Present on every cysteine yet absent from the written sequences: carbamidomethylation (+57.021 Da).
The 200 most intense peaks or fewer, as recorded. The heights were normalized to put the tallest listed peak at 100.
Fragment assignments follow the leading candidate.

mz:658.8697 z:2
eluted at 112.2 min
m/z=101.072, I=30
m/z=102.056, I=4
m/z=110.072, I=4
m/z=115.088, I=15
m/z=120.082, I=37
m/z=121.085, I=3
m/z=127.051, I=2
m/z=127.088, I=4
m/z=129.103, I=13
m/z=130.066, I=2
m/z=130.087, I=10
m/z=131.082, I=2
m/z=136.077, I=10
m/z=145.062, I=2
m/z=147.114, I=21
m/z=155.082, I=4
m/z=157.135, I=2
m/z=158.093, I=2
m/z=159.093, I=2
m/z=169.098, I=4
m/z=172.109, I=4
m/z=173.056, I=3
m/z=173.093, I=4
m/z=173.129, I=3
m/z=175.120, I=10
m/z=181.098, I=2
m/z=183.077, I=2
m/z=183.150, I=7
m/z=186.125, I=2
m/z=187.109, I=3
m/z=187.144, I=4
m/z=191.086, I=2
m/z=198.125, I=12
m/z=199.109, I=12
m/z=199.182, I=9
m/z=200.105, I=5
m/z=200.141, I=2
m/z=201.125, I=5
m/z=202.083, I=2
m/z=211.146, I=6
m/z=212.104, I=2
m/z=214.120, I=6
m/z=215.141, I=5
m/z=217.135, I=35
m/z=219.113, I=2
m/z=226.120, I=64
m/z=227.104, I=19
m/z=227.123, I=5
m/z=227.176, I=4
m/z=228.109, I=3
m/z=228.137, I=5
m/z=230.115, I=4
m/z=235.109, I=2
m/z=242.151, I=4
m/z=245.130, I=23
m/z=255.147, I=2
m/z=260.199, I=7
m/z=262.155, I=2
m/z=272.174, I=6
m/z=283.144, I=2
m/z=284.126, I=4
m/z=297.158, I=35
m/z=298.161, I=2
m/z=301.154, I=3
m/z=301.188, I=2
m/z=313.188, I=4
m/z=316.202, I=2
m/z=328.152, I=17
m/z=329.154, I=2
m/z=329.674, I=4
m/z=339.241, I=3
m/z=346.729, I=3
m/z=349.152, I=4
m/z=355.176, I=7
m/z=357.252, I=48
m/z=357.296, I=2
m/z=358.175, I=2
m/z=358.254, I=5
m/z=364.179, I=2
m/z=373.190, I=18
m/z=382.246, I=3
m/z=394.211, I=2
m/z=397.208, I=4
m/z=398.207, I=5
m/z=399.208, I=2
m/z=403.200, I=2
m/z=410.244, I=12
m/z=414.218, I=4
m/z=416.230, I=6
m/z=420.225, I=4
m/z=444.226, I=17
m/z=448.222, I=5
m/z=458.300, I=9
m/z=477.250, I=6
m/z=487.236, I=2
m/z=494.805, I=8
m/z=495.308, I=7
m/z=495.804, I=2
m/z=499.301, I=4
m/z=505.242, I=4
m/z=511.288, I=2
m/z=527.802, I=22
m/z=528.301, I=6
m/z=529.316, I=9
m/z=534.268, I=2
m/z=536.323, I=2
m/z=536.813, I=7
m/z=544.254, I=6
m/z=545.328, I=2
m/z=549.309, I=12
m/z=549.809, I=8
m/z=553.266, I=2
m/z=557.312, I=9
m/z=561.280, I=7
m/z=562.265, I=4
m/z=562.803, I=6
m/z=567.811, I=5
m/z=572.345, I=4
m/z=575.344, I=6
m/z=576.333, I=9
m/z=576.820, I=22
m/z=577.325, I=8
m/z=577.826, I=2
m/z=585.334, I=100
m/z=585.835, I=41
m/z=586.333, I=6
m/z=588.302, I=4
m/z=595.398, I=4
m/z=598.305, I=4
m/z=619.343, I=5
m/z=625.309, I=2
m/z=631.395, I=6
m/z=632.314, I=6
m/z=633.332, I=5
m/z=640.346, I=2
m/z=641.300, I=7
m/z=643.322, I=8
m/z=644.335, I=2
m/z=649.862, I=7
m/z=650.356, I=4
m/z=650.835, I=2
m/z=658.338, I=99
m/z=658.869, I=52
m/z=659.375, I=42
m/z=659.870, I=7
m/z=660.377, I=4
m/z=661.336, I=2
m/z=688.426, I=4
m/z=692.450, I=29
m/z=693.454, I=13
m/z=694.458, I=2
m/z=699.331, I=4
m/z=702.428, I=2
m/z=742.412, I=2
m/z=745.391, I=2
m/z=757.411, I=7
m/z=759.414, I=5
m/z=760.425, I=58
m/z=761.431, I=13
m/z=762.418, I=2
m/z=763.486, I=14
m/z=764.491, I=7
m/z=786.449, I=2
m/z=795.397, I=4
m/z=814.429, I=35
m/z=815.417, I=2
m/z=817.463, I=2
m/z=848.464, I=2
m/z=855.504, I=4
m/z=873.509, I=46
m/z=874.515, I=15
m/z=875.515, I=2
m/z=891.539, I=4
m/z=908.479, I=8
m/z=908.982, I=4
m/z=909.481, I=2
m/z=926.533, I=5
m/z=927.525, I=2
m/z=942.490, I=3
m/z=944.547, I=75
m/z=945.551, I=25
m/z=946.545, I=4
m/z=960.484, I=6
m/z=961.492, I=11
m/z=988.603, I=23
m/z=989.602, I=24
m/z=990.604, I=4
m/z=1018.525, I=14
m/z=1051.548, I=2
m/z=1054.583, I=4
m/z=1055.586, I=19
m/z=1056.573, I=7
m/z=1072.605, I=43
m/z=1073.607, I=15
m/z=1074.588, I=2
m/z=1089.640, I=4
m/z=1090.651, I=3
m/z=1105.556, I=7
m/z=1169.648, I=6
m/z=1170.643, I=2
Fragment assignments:
147.114 → y1
260.199 → y2
357.252 → y3
458.300 → y4
572.345 → y5
760.425 → y7
873.509 → y8
944.547 → y9
1072.605 → y10
585.334 → y11++
245.130 → b2
373.190 → b3
444.226 → b4
557.312 → b5
745.391 → b7
960.484 → b9
129.103 → y1-H2O
130.087 → y1-NH3
339.241 → y3-H2O
742.412 → y7-H2O
855.504 → y8-H2O
926.533 → y9-H2O
927.525 → y9-NH3
1055.586 → y10-NH3
527.802 → y10-H2O++
576.333 → y11-H2O++
576.820 → y11-NH3++
355.176 → b3-H2O
640.346 → b6-H2O
217.135 → a2
416.230 → a4
529.316 → a5
649.862 → precursor-H2O++
650.356 → precursor-NH3++
658.869 → precursor++
172.109 → internal-QA-CO
181.098 → internal-TP-H2O
183.150 → internal-PL-CO
187.144 → internal-LT-CO
198.125 → internal-PQ-CO
199.109 → internal-TP
200.105 → internal-QA
202.083 → internal-SN
211.146 → internal-PL
215.141 → internal-LT
226.120 → internal-PQ
297.158 → internal-PQA
313.188 → internal-QAL
410.244 → internal-PQAL
511.288 → internal-PQALT
101.072 → immonium Q
120.082 → immonium F
121.085 → immonium F isotope
227.123 → internal-PQ isotope
298.161 → internal-PQA isotope
358.254 → y3 isotope
528.301 → y10-H2O++ isotope
577.325 → y11-NH3++ isotope
577.826 → y11-NH3++ 2nd isotope
585.835 → y11++ isotope
586.333 → y11++ 2nd isotope
659.375 → precursor++ isotope
761.431 → y7 isotope
874.515 → y8 isotope
875.515 → y8 2nd isotope
945.551 → y9 isotope
1073.607 → y10 isotope
First choice: FPQALTSNTPLK, probability 0.99
PTMs: none
Chemical formula: C60H97N15O18
Mass error: +8.5 ppm
Bonds covered: 10 of 11
Neutral mass: 1315.725 Da
Residues whose order the peaks leave open: T6-S7

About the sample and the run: Source species: Homo sapiens. Recorded for this sample: method: Q Exactive, LC-MS/MS. Proteins were digested with trypsin. MS/MS fragmentation: HCD.